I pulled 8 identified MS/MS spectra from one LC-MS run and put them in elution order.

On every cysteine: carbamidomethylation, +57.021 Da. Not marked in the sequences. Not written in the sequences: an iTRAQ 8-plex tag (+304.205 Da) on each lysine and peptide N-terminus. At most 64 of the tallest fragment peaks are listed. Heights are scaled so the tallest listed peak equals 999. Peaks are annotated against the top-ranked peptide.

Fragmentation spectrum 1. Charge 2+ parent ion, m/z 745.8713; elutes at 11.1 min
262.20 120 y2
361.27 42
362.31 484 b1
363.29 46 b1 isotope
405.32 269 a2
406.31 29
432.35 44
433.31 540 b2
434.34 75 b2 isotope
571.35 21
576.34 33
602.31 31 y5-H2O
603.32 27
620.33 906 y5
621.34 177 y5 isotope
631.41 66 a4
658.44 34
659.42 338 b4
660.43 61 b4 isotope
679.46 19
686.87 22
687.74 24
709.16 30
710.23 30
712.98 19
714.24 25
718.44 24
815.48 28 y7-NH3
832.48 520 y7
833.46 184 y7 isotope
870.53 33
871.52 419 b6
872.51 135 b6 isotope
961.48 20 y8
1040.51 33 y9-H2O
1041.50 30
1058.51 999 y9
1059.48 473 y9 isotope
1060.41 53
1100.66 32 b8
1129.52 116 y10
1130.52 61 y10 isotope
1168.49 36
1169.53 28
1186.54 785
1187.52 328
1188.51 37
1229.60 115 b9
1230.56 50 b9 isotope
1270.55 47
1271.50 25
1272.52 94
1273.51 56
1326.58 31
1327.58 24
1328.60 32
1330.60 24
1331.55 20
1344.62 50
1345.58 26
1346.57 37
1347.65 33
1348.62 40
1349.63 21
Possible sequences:
1. GAPEPDTQESR	very strong, 99%
Elemental formula: C54[13C]7H99N18[15N]O24; Intensity explained: 73%; Protein: NAD-dependent protein deacylase sirtuin-5, mitochondrial (Sirt5, Q68FX9); Protein positions: 188-198; Residues the ladder does not order: P5-D6, T7-Q8, S10-R11

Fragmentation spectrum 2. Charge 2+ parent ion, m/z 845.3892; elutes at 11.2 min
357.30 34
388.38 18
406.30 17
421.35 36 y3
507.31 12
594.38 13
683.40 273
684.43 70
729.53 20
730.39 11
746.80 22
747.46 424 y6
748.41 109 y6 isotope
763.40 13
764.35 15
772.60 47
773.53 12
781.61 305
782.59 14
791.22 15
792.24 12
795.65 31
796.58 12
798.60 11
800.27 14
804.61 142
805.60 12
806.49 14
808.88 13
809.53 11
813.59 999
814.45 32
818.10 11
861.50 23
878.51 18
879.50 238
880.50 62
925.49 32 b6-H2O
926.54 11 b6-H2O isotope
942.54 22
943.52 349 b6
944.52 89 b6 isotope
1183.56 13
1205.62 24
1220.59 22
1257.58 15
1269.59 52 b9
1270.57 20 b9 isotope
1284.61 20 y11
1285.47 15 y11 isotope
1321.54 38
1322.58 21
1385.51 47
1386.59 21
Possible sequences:
1. TTSSM[+15.9949]DPNDM[+15.9949]VR	strong, 90%
Elemental formula: C59[13C]7H112N19[15N]O27S2; Intensity explained: 29%; Protein: Serine/threonine-protein kinase MARK1 (Mark1, O08678); Protein positions: 706-717; Residues the ladder does not order: T2-D6, P7-D9, M10-R12

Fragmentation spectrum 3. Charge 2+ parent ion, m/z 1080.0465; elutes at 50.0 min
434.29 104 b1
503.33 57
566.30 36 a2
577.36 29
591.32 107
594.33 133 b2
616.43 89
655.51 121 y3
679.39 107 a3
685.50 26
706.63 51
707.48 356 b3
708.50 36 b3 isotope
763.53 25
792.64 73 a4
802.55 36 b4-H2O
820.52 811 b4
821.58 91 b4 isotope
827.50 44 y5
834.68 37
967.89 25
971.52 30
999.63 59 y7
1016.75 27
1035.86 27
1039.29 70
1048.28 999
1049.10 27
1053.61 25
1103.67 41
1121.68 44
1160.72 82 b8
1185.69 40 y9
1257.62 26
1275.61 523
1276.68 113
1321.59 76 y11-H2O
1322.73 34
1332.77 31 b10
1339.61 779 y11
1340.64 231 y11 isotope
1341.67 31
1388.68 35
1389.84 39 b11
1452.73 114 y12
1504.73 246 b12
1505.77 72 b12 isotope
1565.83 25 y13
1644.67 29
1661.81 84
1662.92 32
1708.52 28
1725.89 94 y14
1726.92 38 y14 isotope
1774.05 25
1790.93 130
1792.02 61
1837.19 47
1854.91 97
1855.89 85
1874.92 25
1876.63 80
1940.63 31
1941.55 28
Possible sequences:
1. ECILPGGETAGDM[+15.9949]GK	very strong, 99%
Elemental formula: C76[13C]14H151N23[15N]2O31S2; Intensity explained: 54%; Protein: DNA mismatch repair protein Msh2 (Msh2, P54275); Protein positions: 198-212; Residues the ladder does not order: P5-G6, G7-E8, T9-A10, M13-K15

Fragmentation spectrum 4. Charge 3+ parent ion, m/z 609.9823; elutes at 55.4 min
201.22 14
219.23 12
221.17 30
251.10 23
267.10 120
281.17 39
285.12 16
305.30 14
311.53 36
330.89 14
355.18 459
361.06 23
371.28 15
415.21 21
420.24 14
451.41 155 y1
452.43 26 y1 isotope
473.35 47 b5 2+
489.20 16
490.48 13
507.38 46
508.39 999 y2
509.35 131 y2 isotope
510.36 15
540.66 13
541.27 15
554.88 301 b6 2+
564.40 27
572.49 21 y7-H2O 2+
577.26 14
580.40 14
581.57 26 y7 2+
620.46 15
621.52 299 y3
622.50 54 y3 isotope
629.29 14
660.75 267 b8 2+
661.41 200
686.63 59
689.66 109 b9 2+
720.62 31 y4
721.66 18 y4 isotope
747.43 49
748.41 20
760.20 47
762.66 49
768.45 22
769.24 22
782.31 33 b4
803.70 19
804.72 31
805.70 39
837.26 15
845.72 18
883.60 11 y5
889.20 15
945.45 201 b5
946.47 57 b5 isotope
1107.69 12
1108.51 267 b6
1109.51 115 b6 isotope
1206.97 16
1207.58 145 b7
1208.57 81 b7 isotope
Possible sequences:
1. DCSDYYVLGK	very strong, 99%
Elemental formula: C67[13C]14H126N18[15N]2O25S; Intensity explained: 67%; Residues the ladder does not order: D1-S3

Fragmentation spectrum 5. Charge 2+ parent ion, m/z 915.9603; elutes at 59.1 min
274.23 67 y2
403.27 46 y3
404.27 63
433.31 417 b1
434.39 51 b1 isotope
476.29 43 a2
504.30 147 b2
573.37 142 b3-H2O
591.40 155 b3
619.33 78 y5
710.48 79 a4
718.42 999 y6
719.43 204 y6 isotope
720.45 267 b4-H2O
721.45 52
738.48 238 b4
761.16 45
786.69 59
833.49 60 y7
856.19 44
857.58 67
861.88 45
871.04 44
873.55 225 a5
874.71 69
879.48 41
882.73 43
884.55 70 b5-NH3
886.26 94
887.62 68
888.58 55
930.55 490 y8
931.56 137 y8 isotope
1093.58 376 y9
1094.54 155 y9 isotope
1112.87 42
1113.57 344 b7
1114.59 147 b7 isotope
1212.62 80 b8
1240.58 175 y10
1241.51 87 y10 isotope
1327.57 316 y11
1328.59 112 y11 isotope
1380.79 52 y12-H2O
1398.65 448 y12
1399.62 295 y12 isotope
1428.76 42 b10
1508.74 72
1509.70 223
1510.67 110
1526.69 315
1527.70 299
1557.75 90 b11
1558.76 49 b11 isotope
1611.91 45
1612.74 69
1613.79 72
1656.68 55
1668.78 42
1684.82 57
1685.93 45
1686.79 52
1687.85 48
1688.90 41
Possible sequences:
1. QASFYPDVSEEVR	very strong, 99%
Elemental formula: C74[13C]7H123N20[15N]O27; Intensity explained: 74%; Residues the ladder does not order: S9-E10, V12-R13

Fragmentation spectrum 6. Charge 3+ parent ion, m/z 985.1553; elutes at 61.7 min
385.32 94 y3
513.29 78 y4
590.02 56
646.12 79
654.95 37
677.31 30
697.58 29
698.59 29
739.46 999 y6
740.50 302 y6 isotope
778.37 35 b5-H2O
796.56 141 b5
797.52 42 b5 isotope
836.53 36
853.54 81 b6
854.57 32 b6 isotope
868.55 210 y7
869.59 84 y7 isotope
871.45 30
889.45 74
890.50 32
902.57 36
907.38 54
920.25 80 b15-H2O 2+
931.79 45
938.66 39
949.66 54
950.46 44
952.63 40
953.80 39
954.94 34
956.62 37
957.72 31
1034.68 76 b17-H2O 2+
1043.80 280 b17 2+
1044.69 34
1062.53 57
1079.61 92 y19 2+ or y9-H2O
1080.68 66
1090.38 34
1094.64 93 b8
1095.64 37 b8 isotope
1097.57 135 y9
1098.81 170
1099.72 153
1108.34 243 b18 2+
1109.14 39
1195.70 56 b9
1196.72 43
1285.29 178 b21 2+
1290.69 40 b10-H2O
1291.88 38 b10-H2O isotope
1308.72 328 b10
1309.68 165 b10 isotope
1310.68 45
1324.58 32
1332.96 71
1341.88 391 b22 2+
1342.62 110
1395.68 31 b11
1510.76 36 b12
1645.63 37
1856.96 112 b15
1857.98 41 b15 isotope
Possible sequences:
1. AM[+15.9949]SSVGIQTISDCSVQTEPEQLPR	very strong, 99%
Elemental formula: C115[13C]7H205N34[15N]O45S2; Intensity explained: 72%; Protein: Protein bassoon (Bsn, O88778); Protein positions: 2654-2677; Residues the ladder does not order: A1-V5, I7-Q8, C13-V15, Q16-T17, P19-E20, P23-R24

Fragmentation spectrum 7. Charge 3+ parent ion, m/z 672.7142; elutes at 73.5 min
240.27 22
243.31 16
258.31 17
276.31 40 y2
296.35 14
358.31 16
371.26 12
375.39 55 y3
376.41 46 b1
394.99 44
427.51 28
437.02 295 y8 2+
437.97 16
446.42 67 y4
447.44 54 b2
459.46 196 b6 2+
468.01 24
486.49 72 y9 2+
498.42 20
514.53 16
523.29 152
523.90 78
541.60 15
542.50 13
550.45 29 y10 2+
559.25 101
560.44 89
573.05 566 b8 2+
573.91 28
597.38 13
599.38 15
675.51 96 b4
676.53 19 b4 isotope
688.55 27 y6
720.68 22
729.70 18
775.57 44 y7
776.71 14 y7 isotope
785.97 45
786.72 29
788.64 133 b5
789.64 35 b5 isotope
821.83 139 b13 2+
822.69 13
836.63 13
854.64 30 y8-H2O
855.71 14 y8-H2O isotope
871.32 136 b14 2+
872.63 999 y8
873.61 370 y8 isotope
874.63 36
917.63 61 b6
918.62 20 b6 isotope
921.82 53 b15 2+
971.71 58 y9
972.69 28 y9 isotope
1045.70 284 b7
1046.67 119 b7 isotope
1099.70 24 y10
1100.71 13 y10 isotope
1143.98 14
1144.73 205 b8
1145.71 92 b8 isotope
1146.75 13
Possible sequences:
1. AALDLEQVPSELAVTR	very strong, 99%
Elemental formula: C81[13C]7H150N23[15N]O29; Intensity explained: 82%; Protein: Leucine-rich PPR motif-containing protein, mitochondrial (Lrpprc, Q5SGE0); Protein positions: 1128-1143; Residues the ladder does not order: L3-D4, E11-L12

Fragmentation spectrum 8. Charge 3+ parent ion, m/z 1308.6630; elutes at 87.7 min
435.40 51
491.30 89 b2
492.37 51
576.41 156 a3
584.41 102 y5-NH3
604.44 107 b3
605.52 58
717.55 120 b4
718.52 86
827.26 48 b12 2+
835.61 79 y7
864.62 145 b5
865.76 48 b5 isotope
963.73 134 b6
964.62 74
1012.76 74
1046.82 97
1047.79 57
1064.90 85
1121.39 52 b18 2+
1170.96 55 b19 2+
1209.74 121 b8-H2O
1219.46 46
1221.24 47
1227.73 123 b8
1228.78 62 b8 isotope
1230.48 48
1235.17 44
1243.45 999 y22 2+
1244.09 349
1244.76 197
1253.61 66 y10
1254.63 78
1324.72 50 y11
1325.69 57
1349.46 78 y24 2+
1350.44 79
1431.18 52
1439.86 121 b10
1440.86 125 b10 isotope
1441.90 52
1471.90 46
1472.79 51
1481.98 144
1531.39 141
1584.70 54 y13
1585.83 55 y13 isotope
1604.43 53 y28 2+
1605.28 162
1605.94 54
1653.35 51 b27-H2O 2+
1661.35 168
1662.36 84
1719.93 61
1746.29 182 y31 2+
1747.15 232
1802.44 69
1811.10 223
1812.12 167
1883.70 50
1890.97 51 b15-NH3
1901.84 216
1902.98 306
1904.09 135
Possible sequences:
1. EGILFVTYPDGRPTGDAFVLFACEEYAQNALR	strong, 90%
Elemental formula: C171[13C]7H267N44[15N]O53S; Intensity explained: 45%; Protein: Epithelial splicing regulatory protein 1 (Esrp1, B2RYD2); Protein positions: 357-388; Residues the ladder does not order: T7-Y8, P9-D10, G11-R12, P13-F18, L20-F21, C23-E25, Y26-R32

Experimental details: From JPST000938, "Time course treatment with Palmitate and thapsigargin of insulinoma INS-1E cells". Sample origin: Rattus rattus. Proteins were digested with trypsin. The peptide ions were fragmented by CID; the mass spectrometer was LTQ Orbitrap Velos. MS2 resolution: low (0.5 m/z tolerance).